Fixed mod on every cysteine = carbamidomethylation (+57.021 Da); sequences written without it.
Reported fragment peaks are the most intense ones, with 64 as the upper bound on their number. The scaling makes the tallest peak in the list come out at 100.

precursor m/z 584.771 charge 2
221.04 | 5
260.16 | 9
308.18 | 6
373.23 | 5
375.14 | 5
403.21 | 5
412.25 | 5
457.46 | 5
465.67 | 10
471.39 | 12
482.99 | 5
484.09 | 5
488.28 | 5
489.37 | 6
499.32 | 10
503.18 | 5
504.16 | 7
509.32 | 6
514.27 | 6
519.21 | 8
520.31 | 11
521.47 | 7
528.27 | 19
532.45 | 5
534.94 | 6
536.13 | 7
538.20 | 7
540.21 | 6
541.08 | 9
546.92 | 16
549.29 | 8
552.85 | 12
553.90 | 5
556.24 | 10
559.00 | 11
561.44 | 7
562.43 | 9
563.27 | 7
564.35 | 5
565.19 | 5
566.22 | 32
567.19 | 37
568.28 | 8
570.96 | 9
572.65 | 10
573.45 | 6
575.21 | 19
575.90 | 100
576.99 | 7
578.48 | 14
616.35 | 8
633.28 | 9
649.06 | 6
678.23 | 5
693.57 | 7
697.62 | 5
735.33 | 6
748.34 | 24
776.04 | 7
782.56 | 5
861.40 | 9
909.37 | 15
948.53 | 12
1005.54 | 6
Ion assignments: b2 221.04, y2 260.16, b3 308.18, y3 375.14, b4-H2O 403.21, y4 504.16, b5 536.13, precursor-H2O++ 575.90, y5-NH3 616.35, y5 633.28, y6 748.34, y7 861.40, b8 909.37, y8 948.53, y9 1005.54
Call: YGSLDEEDLK (prob. 99%)
Theoretical neutral mass: 1167.5295 Da
Intensity explained: 34%
Precursor neutral mass: 1167.527 Da
Specificity: one end was not made by the enzyme
Residues whose order the peaks leave open: L9-K10

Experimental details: Sample conditions: run type: standard; material: synthetic tryptic peptide pool. Note that the data were acquired on Orbitrap Fusion ETD with CID fragmentation. MS2 resolution: low (0.5 m/z tolerance). The peptides are synthetic standards.